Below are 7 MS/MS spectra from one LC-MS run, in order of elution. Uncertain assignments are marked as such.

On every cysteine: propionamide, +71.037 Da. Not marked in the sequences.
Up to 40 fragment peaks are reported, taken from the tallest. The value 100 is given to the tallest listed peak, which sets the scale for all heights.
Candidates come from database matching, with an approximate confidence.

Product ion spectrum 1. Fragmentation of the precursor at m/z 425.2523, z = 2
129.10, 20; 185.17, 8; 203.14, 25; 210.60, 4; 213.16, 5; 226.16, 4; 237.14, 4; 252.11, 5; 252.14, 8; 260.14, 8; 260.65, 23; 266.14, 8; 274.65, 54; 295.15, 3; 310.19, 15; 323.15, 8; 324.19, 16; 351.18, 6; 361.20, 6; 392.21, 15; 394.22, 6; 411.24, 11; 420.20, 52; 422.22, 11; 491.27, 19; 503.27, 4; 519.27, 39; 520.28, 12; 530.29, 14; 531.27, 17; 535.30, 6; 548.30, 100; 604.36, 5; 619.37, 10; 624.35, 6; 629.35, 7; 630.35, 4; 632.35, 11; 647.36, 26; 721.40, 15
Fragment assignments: 548.30 -> b6 | 274.65 -> b6^2 | 420.20 -> internal-PAGGH | 519.27 -> internal-PAGGHV | 647.36 -> b7 | 203.14 -> y2 | 531.27 -> b6-NH3 | 324.19 -> b7^2 | 721.40 -> y8 | 530.29 -> b6-H2O | 411.24 -> b5 | 619.37 -> a7 | 323.15 -> internal-AGGH | 185.17 -> internal-VL-CO | 266.14 -> b6-NH3^2 | 629.35 -> b7-H2O | 351.18 -> internal-GGHV | 624.35 -> y7 | 361.20 -> y8^2 | 213.16 -> internal-VL | 252.11 -> internal-GGH | 237.14 -> internal-HV | 226.16 -> b2
Best hit: KPAGGHVLA 0.98
Intensity explained: 72%
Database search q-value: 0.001
Observed mass: 848.490 Da
Order not shown by the fragments: A3-G5, L8-A9

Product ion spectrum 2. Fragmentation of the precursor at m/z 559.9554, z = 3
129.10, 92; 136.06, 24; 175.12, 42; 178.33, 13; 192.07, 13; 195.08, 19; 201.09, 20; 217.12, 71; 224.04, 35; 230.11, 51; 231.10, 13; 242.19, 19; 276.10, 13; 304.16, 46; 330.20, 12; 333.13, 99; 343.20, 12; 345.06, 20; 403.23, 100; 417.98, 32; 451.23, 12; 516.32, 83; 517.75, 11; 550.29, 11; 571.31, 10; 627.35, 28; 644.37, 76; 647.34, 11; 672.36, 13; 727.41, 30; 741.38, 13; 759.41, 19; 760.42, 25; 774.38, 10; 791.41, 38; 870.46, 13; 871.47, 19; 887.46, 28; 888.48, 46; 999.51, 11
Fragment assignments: 403.23 -> y3 | 516.32 -> y4 | 644.37 -> y5 | 304.16 -> y2 | 175.12 -> y1 | 791.41 -> y6 | 727.41 -> y6-CH4SO | 887.46 -> b8 | 627.35 -> y5-NH3 | 201.09 -> internal-AE | 242.19 -> b2 | 672.36 -> b6 | 276.10 -> internal-QM[+15.9949] | 231.10 -> internal-ET | 741.38 -> b7-H2O | 451.23 -> y7-H2O^2 | 517.75 -> b9^2 | 774.38 -> y6-NH3 | 571.31 -> b5
Best hit: LKAEETSQM[+15.9949]QLVER 0.99
Intensity explained: 48%
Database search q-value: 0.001
Observed mass: 1676.844 Da
Order not shown by the fragments: L1-K2, A3-E5, S7-Q8

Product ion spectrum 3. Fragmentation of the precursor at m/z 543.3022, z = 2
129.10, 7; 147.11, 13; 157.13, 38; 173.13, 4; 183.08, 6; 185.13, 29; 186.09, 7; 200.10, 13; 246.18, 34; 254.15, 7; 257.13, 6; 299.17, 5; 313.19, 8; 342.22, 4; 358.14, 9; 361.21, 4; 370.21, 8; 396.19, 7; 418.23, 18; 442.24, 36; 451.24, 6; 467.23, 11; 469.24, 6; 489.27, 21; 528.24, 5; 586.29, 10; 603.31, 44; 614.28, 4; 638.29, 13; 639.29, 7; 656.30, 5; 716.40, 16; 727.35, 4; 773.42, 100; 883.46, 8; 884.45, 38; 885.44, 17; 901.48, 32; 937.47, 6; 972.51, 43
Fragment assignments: 773.42 -> y8 | 603.31 -> y6 | 972.51 -> y10 | 884.45 -> y9-NH3 | 157.13 -> a2 | 442.24 -> y9-H2O^2 | 246.18 -> y2 | 901.48 -> y9 | 185.13 -> b2 | 489.27 -> y5 | 418.23 -> y4 | 716.40 -> y7 | 147.11 -> y1 | 200.10 -> internal-AQ | 586.29 -> y6-NH3 | 358.14 -> internal-NAGD | 370.21 -> b4 | 313.19 -> b3 | 883.46 -> y9-H2O | 129.10 -> y1-H2O | 186.09 -> internal-QG | 257.13 -> internal-AQG | 451.24 -> y9^2 | 299.17 -> internal-QGI | 361.21 -> y3 | 342.22 -> a4
Best hit: IAQGINAGDVK 0.99
Intensity explained: 85%
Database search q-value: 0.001
Observed mass: 1084.590 Da
Order not shown by the fragments: none

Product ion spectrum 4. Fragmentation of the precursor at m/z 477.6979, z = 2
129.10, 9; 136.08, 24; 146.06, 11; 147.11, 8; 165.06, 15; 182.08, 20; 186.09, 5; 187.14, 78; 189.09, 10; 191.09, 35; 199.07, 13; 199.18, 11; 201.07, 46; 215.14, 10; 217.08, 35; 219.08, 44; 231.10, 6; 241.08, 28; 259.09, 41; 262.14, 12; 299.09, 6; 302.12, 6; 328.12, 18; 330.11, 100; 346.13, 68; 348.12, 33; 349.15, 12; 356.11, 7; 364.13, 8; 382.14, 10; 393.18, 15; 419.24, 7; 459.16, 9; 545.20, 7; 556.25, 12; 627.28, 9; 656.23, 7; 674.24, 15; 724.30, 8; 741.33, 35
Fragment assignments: 217.08 -> a2 | 136.08 -> imm. Y | 182.08 -> y1 | 674.24 -> b5 | 382.14 -> b3 | 364.13 -> b3-H2O | 545.20 -> b4 | 656.23 -> b5-H2O
Best hit: EDHYEVY 0.75
Observed mass: 953.381 Da

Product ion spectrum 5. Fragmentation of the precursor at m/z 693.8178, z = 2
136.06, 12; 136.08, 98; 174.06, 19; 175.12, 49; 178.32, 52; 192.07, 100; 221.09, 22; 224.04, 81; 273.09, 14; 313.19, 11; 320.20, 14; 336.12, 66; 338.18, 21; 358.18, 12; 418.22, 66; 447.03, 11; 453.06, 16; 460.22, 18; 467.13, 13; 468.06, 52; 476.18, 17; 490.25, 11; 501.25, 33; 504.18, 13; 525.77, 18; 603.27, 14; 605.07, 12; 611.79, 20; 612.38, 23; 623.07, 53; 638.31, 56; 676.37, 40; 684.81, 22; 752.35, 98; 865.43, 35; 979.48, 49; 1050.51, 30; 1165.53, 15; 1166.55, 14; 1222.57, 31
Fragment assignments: 136.08 -> imm. Y | 752.35 -> y5 | 336.12 -> b3 | 638.31 -> y4 | 979.48 -> y7 | 175.12 -> y1 | 865.43 -> y6 | 501.25 -> y3 | 1222.57 -> y10 | 1050.51 -> y8 | 221.09 -> b2 | 684.81 -> precursor-NH3^2 | 338.18 -> y2 | 611.79 -> y10^2 | 525.77 -> y8^2 | 1165.53 -> y9 | 603.27 -> y10-NH3^2 | 490.25 -> y7^2
Best hit: YGDANINHYYR at M+1 0.99
Intensity explained: 51%
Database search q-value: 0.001
Observed mass: 1385.621 Da (M+1 peak)
Order not shown by the fragments: none

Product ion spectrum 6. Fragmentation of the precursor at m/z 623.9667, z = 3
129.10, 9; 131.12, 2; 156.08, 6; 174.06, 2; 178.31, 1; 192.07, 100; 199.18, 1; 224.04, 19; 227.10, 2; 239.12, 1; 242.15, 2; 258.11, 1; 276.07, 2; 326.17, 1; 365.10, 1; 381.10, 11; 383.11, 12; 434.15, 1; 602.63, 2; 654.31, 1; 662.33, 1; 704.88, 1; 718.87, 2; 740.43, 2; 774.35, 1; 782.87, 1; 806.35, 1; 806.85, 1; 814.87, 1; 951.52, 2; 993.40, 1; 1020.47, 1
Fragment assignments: 156.08 -> y1 | 602.63 -> precursor-CH4SO^3 | 718.87 -> b13^2 | 740.43 -> b7 | 662.33 -> b12^2 | 654.31 -> y6-CH4SO | 806.35 -> y14-NH3^2 | 993.40 -> y8 | 434.15 -> y3 | 814.87 -> y14^2
Best hit: KLQEAGIHTCNGLM[+15.9949]MH 0.45 or KLQEAGIHTCNGLMM[+15.9949]H 0.45
The site of the modification is ambiguous.
Observed mass: 1868.878 Da

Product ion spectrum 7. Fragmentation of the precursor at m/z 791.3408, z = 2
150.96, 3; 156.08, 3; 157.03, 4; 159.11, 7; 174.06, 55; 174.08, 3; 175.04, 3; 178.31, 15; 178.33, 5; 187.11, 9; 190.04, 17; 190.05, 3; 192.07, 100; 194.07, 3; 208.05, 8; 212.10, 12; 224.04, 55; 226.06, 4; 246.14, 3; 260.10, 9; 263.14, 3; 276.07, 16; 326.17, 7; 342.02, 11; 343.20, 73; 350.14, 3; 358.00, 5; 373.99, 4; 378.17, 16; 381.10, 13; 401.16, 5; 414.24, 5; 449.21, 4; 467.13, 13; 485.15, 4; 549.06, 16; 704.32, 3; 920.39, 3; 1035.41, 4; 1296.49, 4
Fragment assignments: 187.11 -> b2 | 159.11 -> a2 | 401.16 -> y3 | 1296.49 -> y11 | 156.08 -> y1 | 920.39 -> y8 | 704.32 -> y6
Best hit: SVVSCDTDFGVCAH 0.90
Intensity explained: 7%
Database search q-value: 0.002
Observed mass: 1580.667 Da
Order not shown by the fragments: S1-V2, S4-D6, T7-D8, F9-V11, C12-A13

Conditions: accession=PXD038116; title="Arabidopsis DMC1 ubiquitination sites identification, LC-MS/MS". Sample conditions: organism: Arabidopsis thaliana; material: recombinant DMC1 protein purified from Escherichia coli; treatment: in vitro ubiquitination assay. enzyme=trypsin. Spectra were acquired on Orbitrap Fusion Lumos.